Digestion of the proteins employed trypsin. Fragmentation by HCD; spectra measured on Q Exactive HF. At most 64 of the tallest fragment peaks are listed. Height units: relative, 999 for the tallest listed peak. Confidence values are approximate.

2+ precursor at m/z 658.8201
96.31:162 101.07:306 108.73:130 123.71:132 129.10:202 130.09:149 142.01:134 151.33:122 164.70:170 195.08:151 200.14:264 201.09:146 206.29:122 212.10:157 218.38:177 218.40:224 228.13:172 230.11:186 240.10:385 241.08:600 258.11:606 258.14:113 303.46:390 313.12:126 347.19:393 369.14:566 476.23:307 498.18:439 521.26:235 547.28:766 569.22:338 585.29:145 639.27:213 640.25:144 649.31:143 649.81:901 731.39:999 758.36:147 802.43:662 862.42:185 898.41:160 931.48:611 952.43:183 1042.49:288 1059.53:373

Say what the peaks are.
{"101.07": "a1", "129.10": "y1-H2O", "130.09": "y1-NH3", "201.09": "EA internal", "230.11": "a2", "240.10": "b2-H2O", "241.08": "b2-NH3", "258.11": "b2", "258.14": "y2-H2O", "347.19": "y3", "369.14": "b3-NH3", "476.23": "y4", "498.18": "b4-NH3", "521.26": "y10-H2O^2+", "547.28": "y5", "569.22": "b5-NH3", "639.27": "b6-H2O", "640.25": "b6-NH3", "649.81": "precursor-H2O^2+", "731.39": "y7", "802.43": "y8", "931.48": "y9", "952.43": "b9-H2O", "1042.49": "y10-NH3", "1059.53": "y10"}

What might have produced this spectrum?
QEQEAALAEAEK
How sure: 99%
Other contenders: n/a